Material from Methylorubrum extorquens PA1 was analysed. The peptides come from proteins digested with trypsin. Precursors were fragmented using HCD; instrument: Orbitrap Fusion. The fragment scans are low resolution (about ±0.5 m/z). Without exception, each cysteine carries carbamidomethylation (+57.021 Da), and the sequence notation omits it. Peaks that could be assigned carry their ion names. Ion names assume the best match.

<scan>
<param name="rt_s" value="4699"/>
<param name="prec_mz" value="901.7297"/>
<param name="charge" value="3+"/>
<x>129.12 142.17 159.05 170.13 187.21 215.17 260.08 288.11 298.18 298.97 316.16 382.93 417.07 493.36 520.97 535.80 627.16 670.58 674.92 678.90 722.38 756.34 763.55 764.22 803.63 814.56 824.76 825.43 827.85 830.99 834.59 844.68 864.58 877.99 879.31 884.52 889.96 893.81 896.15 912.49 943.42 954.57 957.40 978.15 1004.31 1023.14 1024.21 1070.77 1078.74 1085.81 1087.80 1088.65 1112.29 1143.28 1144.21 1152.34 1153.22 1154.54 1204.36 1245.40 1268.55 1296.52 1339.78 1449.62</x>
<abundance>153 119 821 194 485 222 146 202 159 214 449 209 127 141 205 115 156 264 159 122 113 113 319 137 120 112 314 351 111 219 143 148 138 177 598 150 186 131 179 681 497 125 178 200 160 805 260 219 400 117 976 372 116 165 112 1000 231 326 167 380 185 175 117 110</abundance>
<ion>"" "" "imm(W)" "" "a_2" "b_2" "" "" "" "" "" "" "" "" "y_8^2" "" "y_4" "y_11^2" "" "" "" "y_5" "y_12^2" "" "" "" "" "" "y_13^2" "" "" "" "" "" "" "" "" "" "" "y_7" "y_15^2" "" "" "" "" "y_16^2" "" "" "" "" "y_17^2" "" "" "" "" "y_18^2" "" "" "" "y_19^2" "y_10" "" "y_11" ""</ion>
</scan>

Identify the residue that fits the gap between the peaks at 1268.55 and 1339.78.
The gap is 71.23, which matches alanine (A), residue mass 71.04.

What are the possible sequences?
  LTWEECETEWAVEKGVECYER (high)